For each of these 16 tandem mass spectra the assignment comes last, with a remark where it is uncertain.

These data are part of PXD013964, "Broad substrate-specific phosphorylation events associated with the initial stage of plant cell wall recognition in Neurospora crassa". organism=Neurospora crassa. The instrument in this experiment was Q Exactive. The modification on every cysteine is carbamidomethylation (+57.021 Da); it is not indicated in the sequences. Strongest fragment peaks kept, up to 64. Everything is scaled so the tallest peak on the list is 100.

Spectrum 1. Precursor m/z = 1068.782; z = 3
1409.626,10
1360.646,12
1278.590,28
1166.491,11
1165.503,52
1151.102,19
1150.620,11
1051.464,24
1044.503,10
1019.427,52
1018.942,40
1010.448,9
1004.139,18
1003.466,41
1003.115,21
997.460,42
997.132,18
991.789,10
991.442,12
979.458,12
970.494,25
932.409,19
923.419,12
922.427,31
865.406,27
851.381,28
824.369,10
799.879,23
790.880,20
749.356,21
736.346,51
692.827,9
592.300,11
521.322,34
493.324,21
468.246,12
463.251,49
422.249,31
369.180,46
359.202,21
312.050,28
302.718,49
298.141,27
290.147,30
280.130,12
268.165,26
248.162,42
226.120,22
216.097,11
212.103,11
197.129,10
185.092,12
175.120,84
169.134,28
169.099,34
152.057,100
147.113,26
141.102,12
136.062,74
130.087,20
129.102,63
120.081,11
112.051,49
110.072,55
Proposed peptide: no peptide assigned

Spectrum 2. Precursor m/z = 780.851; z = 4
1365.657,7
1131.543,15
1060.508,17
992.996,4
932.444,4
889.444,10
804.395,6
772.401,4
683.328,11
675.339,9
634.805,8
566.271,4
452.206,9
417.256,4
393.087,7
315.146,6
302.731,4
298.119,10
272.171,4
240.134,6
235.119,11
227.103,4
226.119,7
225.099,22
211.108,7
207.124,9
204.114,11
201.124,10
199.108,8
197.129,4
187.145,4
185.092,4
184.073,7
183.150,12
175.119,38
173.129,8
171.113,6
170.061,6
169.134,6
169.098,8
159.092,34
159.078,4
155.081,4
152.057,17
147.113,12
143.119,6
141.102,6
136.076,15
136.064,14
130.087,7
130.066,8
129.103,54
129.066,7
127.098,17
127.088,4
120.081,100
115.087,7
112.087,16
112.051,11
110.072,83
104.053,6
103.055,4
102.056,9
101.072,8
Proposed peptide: unassigned

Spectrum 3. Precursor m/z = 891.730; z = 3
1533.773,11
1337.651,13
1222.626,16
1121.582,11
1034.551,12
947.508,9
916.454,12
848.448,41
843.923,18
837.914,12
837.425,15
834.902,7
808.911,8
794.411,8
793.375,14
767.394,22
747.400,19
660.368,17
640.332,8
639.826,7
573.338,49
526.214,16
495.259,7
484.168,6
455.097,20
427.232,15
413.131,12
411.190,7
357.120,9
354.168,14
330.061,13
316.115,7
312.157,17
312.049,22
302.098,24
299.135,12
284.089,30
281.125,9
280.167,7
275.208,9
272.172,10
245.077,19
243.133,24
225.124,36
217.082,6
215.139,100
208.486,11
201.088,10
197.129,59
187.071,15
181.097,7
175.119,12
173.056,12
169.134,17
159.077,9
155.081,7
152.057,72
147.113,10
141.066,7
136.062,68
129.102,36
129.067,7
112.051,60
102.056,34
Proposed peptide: ELEGDEAGTGT[+79.9663]PVDTSSVTSSPSNKK (prob. 98%)
Modified residues: phosphorylation on T11
Theoretical neutral mass: 2672.1702 Da
What each peak is: 147.113 = y1+ | 275.208 = y2+ | 573.338 = y5+ | 660.368 = y6+ | 747.400 = y7+ | 848.448 = y8+ | 947.508 = y9+ | 1034.551 = y10+ | 1121.582 = y11+ | 1222.626 = y12+ | 1337.651 = y13+ | 1533.773 = y15+ | 767.394 = y15++ | 243.133 = b2+ | 129.102 = y1-H2O+ | 808.911 = y16-H3PO4++ | 837.425 = y17-H3PO4++ | 916.454 = y19-H3PO4++ | 225.124 = b2-H2O+ | 354.168 = b3-H2O+ | 411.190 = b4-H2O+ | 526.214 = b5-H2O+ | 102.056 = a1+ | 215.139 = a2+ | 129.067 = internal AG | 141.066 = internal GT-H2O | 159.077 = internal GT | 169.134 = internal PV-CO | 173.056 = internal GD | 187.071 = internal EG | 197.129 = internal PV | 201.088 = internal EA | 217.082 = internal DT | 245.077 = internal DE | 281.125 = internal PSN-H2O | 284.089 = internal EGD-H2O | 299.135 = internal PSN | 302.098 = internal EGD | 312.157 = internal PVD | 316.115 = internal DEA | 427.232 = internal PSNK | 837.914 = y17-H3PO4++ isotope

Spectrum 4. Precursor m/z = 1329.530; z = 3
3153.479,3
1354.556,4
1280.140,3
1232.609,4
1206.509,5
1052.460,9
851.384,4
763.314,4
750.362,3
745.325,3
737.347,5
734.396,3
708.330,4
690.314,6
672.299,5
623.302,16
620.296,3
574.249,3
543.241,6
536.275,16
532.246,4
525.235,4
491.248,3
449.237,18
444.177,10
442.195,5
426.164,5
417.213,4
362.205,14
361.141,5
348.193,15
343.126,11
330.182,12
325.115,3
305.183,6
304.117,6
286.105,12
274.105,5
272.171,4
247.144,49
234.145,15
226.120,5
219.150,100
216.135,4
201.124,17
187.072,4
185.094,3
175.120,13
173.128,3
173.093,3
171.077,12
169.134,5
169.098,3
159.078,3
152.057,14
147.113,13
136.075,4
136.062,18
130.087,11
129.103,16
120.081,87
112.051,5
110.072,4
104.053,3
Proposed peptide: no reliable match

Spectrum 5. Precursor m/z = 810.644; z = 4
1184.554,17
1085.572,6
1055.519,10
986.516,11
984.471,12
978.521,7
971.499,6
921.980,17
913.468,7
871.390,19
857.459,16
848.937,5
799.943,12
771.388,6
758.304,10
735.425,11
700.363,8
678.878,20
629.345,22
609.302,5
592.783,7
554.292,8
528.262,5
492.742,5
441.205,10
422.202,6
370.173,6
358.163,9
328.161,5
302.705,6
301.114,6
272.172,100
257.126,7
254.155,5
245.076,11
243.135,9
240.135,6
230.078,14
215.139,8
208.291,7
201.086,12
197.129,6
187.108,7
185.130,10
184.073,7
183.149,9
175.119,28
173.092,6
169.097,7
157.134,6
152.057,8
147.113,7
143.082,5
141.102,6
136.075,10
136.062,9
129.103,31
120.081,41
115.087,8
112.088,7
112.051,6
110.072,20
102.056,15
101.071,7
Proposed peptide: unknown

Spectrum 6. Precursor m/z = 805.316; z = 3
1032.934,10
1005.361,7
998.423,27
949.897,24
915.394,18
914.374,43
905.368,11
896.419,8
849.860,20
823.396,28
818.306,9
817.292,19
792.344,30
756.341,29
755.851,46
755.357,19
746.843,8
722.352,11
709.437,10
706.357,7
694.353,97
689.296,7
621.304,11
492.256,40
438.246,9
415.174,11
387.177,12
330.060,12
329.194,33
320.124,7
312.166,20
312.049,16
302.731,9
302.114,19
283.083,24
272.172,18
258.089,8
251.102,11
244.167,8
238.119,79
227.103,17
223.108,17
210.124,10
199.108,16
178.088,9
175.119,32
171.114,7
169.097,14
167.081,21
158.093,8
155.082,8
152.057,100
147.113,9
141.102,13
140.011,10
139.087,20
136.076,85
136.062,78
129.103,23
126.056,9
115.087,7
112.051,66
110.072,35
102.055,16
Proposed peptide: YSS[+79.9663]PAEDMNRDEDTTEYPGR at M+1 (prob. 98%)
Modified residues: phosphorylation on S3
Theoretical neutral mass: 2411.9213 Da
What each peak is: 175.119 = y1+ | 329.194 = y3+ | 492.256 = y4+ | 621.304 = y5+ | 722.352 = y6+ | 823.396 = y7+ | 792.344 = y13++ | 849.860 = y14++ | 914.374 = y15++ | 949.897 = y16++ | 998.423 = y17++ | 251.102 = b2+ | 158.093 = y1-NH3+ | 312.166 = y3-NH3+ | 238.119 = y4-NH3++ | 905.368 = y15-H2O++ | 1032.934 = y18-H3PO4++ | 320.124 = b3-H3PO4+ | 223.108 = a2+ | 102.055 = Imm-E | 136.076 = Imm-Y

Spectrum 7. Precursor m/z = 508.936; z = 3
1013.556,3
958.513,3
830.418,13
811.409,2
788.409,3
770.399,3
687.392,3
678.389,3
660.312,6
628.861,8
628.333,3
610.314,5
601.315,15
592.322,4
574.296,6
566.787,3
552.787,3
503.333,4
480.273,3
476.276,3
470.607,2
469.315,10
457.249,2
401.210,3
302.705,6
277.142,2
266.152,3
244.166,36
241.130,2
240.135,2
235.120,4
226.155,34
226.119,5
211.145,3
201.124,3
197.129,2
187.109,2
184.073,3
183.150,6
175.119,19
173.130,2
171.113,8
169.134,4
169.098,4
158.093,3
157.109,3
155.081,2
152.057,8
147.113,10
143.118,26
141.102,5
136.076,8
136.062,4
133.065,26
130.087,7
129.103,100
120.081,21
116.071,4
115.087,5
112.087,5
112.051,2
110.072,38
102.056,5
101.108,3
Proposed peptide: AVTRAS[+79.9663]FDKPKPK (prob. 80%); or AVT[+79.9663]RASFDKPKPK (prob. 20%)
The fragments leave the site open.
What each peak is for the leading candidate: 147.113 = y1+ | 244.166 = y2+ | 469.315 = y4+ | 171.113 = b2+ | 129.103 = y1-H2O+ | 130.087 = y1-NH3+ | 226.155 = y2-H2O+ | 628.861 = y11-H3PO4++ | 678.389 = y12-H3PO4++ | 830.418 = b8-H3PO4+ | 958.513 = b9-H3PO4+ | 592.322 = b11-H3PO4++ | 143.118 = a2+ | 476.276 = prec-H3PO4+++ | 101.108 = Imm-K | 112.087 = Imm-R-NH3 | 120.081 = Imm-F

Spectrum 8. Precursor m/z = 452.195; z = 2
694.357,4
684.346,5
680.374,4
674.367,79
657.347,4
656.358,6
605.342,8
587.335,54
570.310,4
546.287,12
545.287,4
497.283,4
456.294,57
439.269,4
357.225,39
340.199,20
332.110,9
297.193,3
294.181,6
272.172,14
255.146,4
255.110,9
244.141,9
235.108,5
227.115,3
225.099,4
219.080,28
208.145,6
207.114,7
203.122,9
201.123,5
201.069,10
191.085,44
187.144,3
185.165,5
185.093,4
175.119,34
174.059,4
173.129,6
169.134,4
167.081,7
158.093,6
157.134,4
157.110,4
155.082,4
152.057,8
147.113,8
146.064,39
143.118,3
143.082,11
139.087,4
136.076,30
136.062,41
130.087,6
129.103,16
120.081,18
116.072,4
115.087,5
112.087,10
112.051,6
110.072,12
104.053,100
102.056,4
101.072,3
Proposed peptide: MSMVLS[+79.9663]R (prob. 99%)
Modified residues: phosphorylation on S6
Theoretical neutral mass: 902.3755 Da
What each peak is: 175.119 = y1+ | 219.080 = b2+ | 157.110 = y1-H2O+ | 158.093 = y1-NH3+ | 244.141 = y2-H3PO4+ | 357.225 = y3-H3PO4+ | 456.294 = y4-H3PO4+ | 587.335 = y5-H3PO4+ | 294.181 = y5-H3PO4++ | 674.367 = y6-H3PO4+ | 201.069 = b2-H2O+ | 332.110 = b3-H2O+ | 191.085 = a2+ | 104.053 = Imm-M | 112.087 = Imm-R-NH3

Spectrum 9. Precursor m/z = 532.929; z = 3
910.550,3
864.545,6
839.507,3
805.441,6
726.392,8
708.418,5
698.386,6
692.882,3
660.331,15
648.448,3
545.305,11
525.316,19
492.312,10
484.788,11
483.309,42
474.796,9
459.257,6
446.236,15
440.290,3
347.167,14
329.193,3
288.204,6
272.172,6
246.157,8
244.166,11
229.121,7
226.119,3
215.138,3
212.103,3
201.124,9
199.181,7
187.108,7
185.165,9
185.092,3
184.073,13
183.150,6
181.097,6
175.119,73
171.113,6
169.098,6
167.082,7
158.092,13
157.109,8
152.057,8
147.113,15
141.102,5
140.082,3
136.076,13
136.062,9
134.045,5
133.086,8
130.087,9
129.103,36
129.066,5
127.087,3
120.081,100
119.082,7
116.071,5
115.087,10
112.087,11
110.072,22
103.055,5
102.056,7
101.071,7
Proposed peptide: NSSRLS[+79.9663]VIDVVGDR (prob. 70%); or NS[+79.9663]SRLSVIDVVGDR (prob. 20%); or NSS[+79.9663]RLSVIDVVGDR (prob. 5%)
The fragments leave the site open.
What each peak is for the leading candidate: 175.119 = y1+ | 347.167 = y3+ | 446.236 = y4+ | 545.305 = y5+ | 660.331 = y6+ | 157.109 = y1-H2O+ | 158.092 = y1-NH3+ | 692.882 = y13-H3PO4++ | 184.073 = b2-H2O+ | 726.392 = b7-H3PO4+ | 112.087 = Imm-R-NH3

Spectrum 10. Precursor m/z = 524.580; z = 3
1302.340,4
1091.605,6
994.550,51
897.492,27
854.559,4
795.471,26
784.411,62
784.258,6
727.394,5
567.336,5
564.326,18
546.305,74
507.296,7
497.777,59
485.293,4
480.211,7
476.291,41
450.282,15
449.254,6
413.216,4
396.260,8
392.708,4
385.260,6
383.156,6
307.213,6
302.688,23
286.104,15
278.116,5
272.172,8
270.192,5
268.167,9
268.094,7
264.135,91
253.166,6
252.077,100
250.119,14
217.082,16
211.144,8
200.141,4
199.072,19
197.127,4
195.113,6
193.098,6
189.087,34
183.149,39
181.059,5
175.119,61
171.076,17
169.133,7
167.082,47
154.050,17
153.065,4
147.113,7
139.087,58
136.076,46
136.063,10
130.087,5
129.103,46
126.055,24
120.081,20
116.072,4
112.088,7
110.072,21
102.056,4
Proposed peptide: SES[+79.9663]PPPLGYNFKR (prob. 90%); or S[+79.9663]ESPPPLGYNFKR (prob. 10%)
The fragments leave the site open.
Modified residues: phosphorylation on S3
Theoretical neutral mass: 1570.7181 Da
What each peak is for the leading candidate: 175.119 = y1+ | 450.282 = y3+ | 564.326 = y4+ | 727.394 = y5+ | 784.411 = y6+ | 392.708 = y6++ | 897.492 = y7+ | 449.254 = y7++ | 994.550 = y8+ | 497.777 = y8++ | 1091.605 = y9+ | 546.305 = y9++ | 217.082 = b2+ | 199.072 = b2-H2O+ | 286.104 = b3-H3PO4+ | 383.156 = b4-H3PO4+ | 480.211 = b5-H3PO4+ | 189.087 = a2+ | 183.149 = internal PL-CO | 195.113 = internal PP | 211.144 = internal PL | 250.119 = internal YN-CO | 268.167 = internal PLG | 278.116 = internal YN | 102.056 = Imm-E | 112.088 = Imm-R-NH3 | 120.081 = Imm-F | 136.076 = Imm-Y

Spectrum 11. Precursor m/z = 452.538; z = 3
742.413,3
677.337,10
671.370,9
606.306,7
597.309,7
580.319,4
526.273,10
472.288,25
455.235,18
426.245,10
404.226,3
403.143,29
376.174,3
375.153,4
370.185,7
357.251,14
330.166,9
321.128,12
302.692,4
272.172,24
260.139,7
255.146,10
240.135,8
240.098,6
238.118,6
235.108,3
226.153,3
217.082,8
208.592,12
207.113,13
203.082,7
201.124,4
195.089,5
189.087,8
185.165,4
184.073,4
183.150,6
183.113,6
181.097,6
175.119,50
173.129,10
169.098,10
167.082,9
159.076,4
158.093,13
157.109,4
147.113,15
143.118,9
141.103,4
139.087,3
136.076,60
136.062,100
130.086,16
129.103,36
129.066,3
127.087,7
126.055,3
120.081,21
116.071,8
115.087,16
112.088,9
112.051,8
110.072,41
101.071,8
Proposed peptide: SEIYPAAAGGS[+79.9663]PR (prob. 99%)
Modified residues: phosphorylation on S11
Theoretical neutral mass: 1354.5918 Da
What each peak is: 175.119 = y1+ | 272.172 = y2+ | 217.082 = b2+ | 330.166 = b3+ | 157.109 = y1-H2O+ | 158.093 = y1-NH3+ | 255.146 = y2-NH3+ | 455.235 = y5-H3PO4+ | 526.273 = y6-H3PO4+ | 597.309 = y7-H3PO4+ | 375.153 = y8-NH3++ | 189.087 = a2+ | 240.135 = internal PAA | 112.088 = Imm-R-NH3 | 136.076 = Imm-Y

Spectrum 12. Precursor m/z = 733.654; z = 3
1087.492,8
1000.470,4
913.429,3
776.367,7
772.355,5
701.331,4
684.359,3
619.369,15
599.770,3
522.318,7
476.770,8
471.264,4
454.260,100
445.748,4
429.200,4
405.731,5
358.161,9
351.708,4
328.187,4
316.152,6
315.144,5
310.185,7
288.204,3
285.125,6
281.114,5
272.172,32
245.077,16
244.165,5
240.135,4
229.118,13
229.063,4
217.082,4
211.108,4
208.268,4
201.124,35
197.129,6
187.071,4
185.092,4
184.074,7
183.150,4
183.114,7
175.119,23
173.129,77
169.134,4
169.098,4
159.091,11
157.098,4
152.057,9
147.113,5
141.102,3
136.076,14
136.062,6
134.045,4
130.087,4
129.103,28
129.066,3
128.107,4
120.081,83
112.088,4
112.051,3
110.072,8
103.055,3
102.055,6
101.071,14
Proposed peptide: TVDELAAWQSSHSSFNS[+79.9663]PR (prob. 60%); or TVDELAAWQSSHSS[+79.9663]FNSPR (prob. 20%); or TVDELAAWQSSHS[+79.9663]SFNSPR (prob. 15%)
The fragments leave the site open.
What each peak is for the leading candidate: 175.119 = y1+ | 272.172 = y2+ | 201.124 = b2+ | 316.152 = b3+ | 776.367 = y7-H3PO4+ | 913.429 = y8-H3PO4+ | 1000.470 = y9-H3PO4+ | 1087.492 = y10-H3PO4+ | 701.331 = y12-H3PO4++ | 772.355 = y14-H3PO4++ | 183.114 = b2-H2O+ | 173.129 = a2+ | 217.082 = internal DE-CO | 245.077 = internal DE | 315.144 = internal WQ | 358.161 = internal DEL | 429.200 = internal DELA | 101.071 = Imm-Q | 102.055 = Imm-E | 110.072 = Imm-H | 112.088 = Imm-R-NH3 | 120.081 = Imm-F | 159.091 = Imm-W

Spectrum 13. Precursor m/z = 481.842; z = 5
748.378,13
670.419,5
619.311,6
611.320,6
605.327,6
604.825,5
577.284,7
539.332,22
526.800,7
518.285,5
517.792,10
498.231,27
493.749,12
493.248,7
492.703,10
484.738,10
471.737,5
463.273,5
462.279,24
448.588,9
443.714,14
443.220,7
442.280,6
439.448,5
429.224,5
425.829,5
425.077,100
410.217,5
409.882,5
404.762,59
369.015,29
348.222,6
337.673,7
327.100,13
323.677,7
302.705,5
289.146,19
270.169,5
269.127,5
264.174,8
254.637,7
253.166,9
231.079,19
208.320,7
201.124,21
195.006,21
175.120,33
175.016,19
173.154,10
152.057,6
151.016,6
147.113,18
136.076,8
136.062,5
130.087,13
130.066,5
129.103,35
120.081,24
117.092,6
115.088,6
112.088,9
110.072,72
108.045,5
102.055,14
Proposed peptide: ERPDLHHTLSS[+79.9663]EDLRPPAVR (prob. 50%); or ERPDLHHTLS[+79.9663]SEDLRPPAVR (prob. 45%)
The fragments leave the site open.
What each peak is for the leading candidate: 175.120 = y1+ | 442.280 = y4+ | 539.332 = y5+ | 270.169 = y5++ | 348.222 = y6++ | 404.762 = y7++ | 462.279 = y8++ | 526.800 = y9++ | 498.231 = b4+ | 611.320 = b5+ | 748.378 = b6+ | 443.220 = b7++ | 493.749 = b8++ | 517.792 = y9-H2O++ | 518.285 = y9-NH3++ | 604.825 = y11-H3PO4++ | 269.127 = b2-NH3+ | 484.738 = b8-H2O++ | 102.055 = a1+ | 110.072 = Imm-H | 112.088 = Imm-R-NH3 | 605.327 = y11-H3PO4++ isotope

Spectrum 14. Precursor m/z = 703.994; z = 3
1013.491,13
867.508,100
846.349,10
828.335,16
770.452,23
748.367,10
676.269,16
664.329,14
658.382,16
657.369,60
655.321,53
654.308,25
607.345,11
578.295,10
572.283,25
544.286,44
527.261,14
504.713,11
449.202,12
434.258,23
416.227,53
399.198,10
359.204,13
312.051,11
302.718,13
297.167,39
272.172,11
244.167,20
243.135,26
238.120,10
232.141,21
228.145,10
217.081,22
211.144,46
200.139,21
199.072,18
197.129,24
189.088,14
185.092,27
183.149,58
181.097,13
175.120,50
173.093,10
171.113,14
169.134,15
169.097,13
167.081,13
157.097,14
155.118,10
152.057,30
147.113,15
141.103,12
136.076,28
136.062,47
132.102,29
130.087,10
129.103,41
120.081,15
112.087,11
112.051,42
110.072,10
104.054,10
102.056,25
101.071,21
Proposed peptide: VPS[+79.9663]PSGAST[+79.9663]PTTPLLQGPSR (prob. 35%); or VPS[+79.9663]PSGAS[+79.9663]TPTTPLLQGPSR (prob. 15%); or VPSPS[+79.9663]GAST[+79.9663]PTTPLLQGPSR (prob. 10%); or VPS[+79.9663]PSGASTPTT[+79.9663]PLLQGPSR (prob. 10%)
The fragments leave the site open.
What each peak is for the leading candidate: 175.120 = y1+ | 359.204 = y3+ | 416.227 = y4+ | 544.286 = y5+ | 657.369 = y6+ | 770.452 = y7+ | 867.508 = y8+ | 434.258 = y8++ | 197.129 = b2+ | 676.269 = b7+ | 399.198 = y4-NH3+ | 527.261 = y5-NH3+ | 578.295 = b7-H3PO4+ | 846.349 = b9-H3PO4+ | 169.134 = a2+ | 101.071 = Imm-Q | 112.087 = Imm-R-NH3 | 658.382 = y6+ isotope

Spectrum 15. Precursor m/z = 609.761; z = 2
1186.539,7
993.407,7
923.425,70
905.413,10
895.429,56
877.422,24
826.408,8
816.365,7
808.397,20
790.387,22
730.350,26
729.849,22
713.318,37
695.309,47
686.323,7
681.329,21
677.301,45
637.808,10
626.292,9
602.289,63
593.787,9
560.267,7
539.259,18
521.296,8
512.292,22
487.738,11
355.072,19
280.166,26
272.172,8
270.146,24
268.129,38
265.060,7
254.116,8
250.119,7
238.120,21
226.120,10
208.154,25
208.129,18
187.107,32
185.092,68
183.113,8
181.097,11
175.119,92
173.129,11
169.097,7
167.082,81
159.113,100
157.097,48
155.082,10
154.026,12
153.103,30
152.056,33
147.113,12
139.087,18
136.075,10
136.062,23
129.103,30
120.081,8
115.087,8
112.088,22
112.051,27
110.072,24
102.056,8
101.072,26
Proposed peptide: GAPS[+79.9663]LSSYNSR (prob. 85%); or GAPSLS[+79.9663]SYNSR (prob. 15%)
The fragments leave the site open.
Modified residues: phosphorylation on S4
Theoretical neutral mass: 1217.5078 Da
What each peak is for the leading candidate: 175.119 = y1+ | 539.259 = y4+ | 626.292 = y5+ | 713.318 = y6+ | 826.408 = y7+ | 993.407 = y8+ | 226.120 = b3+ | 695.309 = y6-H2O+ | 808.397 = y7-H2O+ | 895.429 = y8-H3PO4+ | 101.072 = a2+ | 112.088 = Imm-R-NH3 | 136.075 = Imm-Y

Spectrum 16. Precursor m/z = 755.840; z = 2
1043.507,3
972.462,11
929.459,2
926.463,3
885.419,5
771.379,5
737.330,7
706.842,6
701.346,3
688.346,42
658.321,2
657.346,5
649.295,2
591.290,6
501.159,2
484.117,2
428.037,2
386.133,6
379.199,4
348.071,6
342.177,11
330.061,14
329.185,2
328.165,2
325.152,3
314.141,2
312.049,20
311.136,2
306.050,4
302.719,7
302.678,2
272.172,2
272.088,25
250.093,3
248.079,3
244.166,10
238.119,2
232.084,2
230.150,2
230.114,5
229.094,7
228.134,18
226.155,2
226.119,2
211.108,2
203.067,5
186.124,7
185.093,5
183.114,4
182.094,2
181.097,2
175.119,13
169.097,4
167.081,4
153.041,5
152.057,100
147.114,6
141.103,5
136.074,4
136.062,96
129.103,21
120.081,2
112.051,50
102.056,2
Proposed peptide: INNVSNT[+79.9663]PPSTMR (prob. 90%); or INNVS[+79.9663]NTPPSTMR (prob. 10%)
The fragments leave the site open.
Modified residues: phosphorylation on T7
Theoretical neutral mass: 1509.6647 Da
What each peak is for the leading candidate: 175.119 = y1+ | 591.290 = y5+ | 688.346 = y6+ | 228.134 = b2+ | 342.177 = b3+ | 771.379 = y7-H3PO4+ | 885.419 = y8-H3PO4+ | 972.462 = y9-H3PO4+ | 211.108 = b2-NH3+ | 325.152 = b3-NH3+